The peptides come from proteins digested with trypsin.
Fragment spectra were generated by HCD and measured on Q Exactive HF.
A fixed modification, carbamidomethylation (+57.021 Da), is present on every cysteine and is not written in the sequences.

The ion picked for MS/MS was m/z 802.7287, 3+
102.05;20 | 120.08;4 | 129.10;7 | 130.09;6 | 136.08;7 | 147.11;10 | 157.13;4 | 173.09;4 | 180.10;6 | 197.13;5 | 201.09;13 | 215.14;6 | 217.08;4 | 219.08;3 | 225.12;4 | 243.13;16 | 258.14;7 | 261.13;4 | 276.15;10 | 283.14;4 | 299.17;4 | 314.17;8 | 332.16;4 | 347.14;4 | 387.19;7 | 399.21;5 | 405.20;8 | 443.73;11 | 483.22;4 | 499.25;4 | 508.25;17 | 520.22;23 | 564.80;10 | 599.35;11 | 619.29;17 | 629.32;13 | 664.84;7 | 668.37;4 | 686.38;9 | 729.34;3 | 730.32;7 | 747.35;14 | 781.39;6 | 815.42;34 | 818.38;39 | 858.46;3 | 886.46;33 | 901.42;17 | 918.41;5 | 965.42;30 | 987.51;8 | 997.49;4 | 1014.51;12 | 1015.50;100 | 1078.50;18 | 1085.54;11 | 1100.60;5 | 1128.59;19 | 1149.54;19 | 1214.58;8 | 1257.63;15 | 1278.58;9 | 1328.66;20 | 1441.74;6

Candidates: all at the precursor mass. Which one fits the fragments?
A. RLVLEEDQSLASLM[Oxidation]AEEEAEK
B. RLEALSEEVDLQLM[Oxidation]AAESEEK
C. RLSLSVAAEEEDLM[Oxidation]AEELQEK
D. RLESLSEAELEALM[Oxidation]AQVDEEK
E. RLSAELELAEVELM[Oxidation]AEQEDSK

Choice D, RLESLSEAELEALM[Oxidation]AQVDEEK. How many b and y ions match? 2 for A, 3 for B, 2 for C, 26 for D and 1 for E.

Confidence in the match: firm
Peak identities: immonium E = 102.05, y1-H2O = 129.10, y1-NH3 = 130.09, y1 = 147.11, internal-EA-CO = 173.09, internal-EA = 201.09, internal-LE-CO = 215.14, internal-ES = 217.08, internal-M[Oxidation]A = 219.08, internal-LE-H2O = 225.12, internal-LE = 243.13, y2-H2O = 258.14, internal-LM[Oxidation] = 261.13, y2 = 276.15, internal-AQV = 299.17, internal-AEL = 314.17, internal-ALM[Oxidation] = 332.16, internal-M[Oxidation]AQ = 347.14, y3-H2O = 387.19, b7-H2O++ = 399.21, y3 = 405.20, b8++ = 443.73, y8++ = 483.22, b9-H2O++ = 499.25, b9++ = 508.25, y4 = 520.22, b10++ = 564.80, b5 = 599.35, y5 = 619.29, b11++ = 629.32, b12++ = 664.84, b6-H2O = 668.37, b6 = 686.38, y6-H2O = 729.34, y6-NH3 = 730.32, y6 = 747.35, prec-CH4SO+++ = 781.39, b7 = 815.42, y7 = 818.38, a8 = 858.46, b8 = 886.46, y8-CH4SO = 901.42, y8 = 965.42, a9 = 987.51, b9-H2O = 997.49, y9-CH4SO = 1014.51, b9 = 1015.50, y9 = 1078.50, y10-CH4SO = 1085.54, a10 = 1100.60, b10 = 1128.59, y10 = 1149.54, y11-CH4SO = 1214.58, b11 = 1257.63, y11 = 1278.58, b12 = 1328.66, b13 = 1441.74